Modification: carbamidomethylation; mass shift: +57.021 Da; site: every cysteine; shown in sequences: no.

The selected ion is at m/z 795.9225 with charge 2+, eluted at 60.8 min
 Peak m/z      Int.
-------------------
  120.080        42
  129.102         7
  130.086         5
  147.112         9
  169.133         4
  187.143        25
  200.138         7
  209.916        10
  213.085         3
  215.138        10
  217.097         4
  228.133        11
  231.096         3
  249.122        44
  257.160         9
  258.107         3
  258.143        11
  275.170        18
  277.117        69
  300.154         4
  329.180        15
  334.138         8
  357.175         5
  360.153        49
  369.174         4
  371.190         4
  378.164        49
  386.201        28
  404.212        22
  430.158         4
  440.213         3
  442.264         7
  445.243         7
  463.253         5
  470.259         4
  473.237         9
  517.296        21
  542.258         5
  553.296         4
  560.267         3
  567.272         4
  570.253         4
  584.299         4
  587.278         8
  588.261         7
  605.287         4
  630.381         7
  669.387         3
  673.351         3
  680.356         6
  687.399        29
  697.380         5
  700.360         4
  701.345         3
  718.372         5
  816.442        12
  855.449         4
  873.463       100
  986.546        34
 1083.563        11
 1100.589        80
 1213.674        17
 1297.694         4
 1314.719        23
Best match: FETINLGEGLIEQK [almost certain]
PTMs: none
Bond coverage: 12 of 13
Protein match: Spectrin alpha chain, non-erythrocytic 1-like (LOC116308157, A0A6P8J9G7)
Residues: 1553-1566
Precursor neutral mass: 1589.830 Da
Specificity: one end was not made by the enzyme
Residues whose order the peaks leave open: F1-E2
Fragment assignments: y8 at 873.463 | y10 at 1100.589 | b2 at 277.117 | b3-H2O at 360.153 | b3 at 378.164 | a2 at 249.122 | F immonium at 120.080 | y9 at 986.546 | y6 at 687.399 | y3-H2O at 386.201 | internal TI-CO at 187.143 | y12 at 1314.719 | y3 at 404.212 | y4 at 517.296 | y2 at 275.170 | y11 at 1213.674 | internal TIN at 329.180 | y7 at 816.442 | y10-NH3 at 1083.563 | internal IN at 228.133 | y2-NH3 at 258.143 | internal TI at 215.138 | b4-H2O at 473.237 | y2-H2O at 257.160 | y1 at 147.112 | b5-H2O at 587.278 | b5-NH3 at 588.261 | y1-H2O at 129.102 | internal IN-CO at 200.138 | internal TINL at 442.264 | y5 at 630.381 | internal LGEG at 357.175 | y1-NH3 at 130.086 | b6 at 718.372 | y12-NH3 at 1297.694 | b5 at 605.287 | y8-H2O at 855.449 | internal IEQ at 371.190 | internal LGE at 300.154 | b6-H2O at 700.360 | internal ET-H2O at 213.085 | internal EQ at 258.107 | b6-NH3 at 701.345 | internal ET at 231.096 | y6-H2O at 669.387

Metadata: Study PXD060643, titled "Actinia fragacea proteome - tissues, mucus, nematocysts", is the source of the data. Biological source: Actinia fragacea. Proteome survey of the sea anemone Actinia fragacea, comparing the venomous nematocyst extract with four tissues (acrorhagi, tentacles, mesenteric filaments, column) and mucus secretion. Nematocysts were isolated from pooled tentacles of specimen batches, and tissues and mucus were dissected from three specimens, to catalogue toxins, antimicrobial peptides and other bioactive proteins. Experimental condition: extract: SDT buffer protein extract, trypsin digest. The proteins had been digested by trypsin. MS/MS acquired on Q Exactive HF.